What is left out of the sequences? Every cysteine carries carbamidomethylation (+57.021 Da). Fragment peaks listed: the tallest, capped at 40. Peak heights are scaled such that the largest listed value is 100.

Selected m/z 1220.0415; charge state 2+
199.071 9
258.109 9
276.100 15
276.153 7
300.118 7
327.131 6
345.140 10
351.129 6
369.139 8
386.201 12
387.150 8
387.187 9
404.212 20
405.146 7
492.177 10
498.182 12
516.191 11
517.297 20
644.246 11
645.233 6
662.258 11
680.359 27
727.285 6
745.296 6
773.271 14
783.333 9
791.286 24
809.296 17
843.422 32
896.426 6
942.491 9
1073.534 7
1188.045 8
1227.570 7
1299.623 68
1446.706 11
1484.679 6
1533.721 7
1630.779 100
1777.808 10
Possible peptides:
1. ESTSEQM(ox)PSFPEMVYYIQEK (99%)
Cleavages seen: 12 of 19; Protein match: Proteasome adapter and scaffold protein ECM29 (ECPAS, Q5VYK3); Neutral mass: 2438.068 Da; Stretches of unproven order: E1-Q6, P11-E12, E19-K20
Identified fragments: 1630.78 (y13) | 1299.62 (y10) | 843.42 (y6) | 680.36 (y5) | 791.29 (b7-18) | 517.30 (y4) | 404.21 (y3) | 809.30 (b7) | 276.10 (internal QM(ox)) | 386.20 (y3-18) | 644.25 (b6-18) | 516.19 (b5-18) | 662.26 (b6) | 1446.71 (y11) | 1777.81 (y14) | 345.14 (internal SEQ) | 492.18 (internal SEQM(ox)) | 783.33 (internal PEMVYY) | 942.49 (y7) | 199.07 (b2-18) | 258.11 (internal EQ) | 387.19 (y3-17) | 1188.05 (precursor-64(2+)) | 387.15 (b4-18) | 300.12 (b3-18) | 405.15 (internal EQM(ox)) | 276.15 (y2) | 1533.72 (y12) | 1073.53 (y8) | 645.23 (b6-17) | 745.30 (b7-64) | 327.13 (internal YY)

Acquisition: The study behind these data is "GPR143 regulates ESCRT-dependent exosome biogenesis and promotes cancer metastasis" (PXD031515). Organism(s): Homo sapiens. Mass spectrometer: Q Exactive.